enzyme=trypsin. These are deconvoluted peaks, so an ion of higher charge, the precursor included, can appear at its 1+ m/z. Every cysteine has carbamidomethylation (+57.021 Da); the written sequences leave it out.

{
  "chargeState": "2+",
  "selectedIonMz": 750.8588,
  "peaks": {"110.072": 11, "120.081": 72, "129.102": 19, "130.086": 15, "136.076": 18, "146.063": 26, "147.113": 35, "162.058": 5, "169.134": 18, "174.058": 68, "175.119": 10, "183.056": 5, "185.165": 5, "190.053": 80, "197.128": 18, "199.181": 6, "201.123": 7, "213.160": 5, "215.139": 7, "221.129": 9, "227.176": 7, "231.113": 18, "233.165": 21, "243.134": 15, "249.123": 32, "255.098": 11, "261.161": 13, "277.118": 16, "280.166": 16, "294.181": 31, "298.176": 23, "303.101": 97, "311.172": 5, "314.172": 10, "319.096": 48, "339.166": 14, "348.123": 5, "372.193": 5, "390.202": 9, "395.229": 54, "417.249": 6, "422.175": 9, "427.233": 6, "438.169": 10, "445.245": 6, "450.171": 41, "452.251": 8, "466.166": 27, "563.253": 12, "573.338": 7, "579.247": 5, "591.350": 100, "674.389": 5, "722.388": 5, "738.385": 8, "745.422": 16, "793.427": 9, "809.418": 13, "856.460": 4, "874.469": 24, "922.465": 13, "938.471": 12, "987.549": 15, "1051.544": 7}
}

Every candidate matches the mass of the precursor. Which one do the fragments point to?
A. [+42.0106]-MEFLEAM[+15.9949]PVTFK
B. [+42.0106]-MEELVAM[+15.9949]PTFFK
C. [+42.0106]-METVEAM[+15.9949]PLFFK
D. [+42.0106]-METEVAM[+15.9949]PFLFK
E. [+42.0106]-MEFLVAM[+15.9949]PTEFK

[+42.0106]-MEFLEAM[+15.9949]PVTFK, candidate A.

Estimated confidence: 98%
Ion assignments:
- 147.113: y1
- 294.181: y2
- 395.229: y3
- 591.350: y5
- 738.385: y6
- 809.418: y7
- 938.471: y8
- 1051.544: y9
- 174.058: b1
- 303.101: b2
- 450.171: b3
- 563.253: b4
- 129.102: y1-H2O
- 130.086: y1-NH3
- 573.338: y5-H2O
- 674.389: y6-CH4SO
- 745.422: y7-CH4SO
- 874.469: y8-CH4SO
- 987.549: y9-CH4SO
- 146.063: a1
- 422.175: a3
- 169.134: int. PV-CO
- 197.128: int. PV
- 201.123: int. VT
- 215.139: int. LE-CO
- 221.129: int. TF-CO
- 231.113: int. TF-H2O
- 233.165: int. FL-CO
- 243.134: int. LE
- 249.123: int. TF
- 261.161: int. FL
- 277.118: int. EF
- 280.166: int. PVT-H2O
- 298.176: int. PVT
- 314.172: int. LEA
- 348.123: int. EAM[+15.9949]
- 372.193: int. EFL-H2O
- 390.202: int. EFL
- 445.245: int. PVTF
- 120.081: immonium F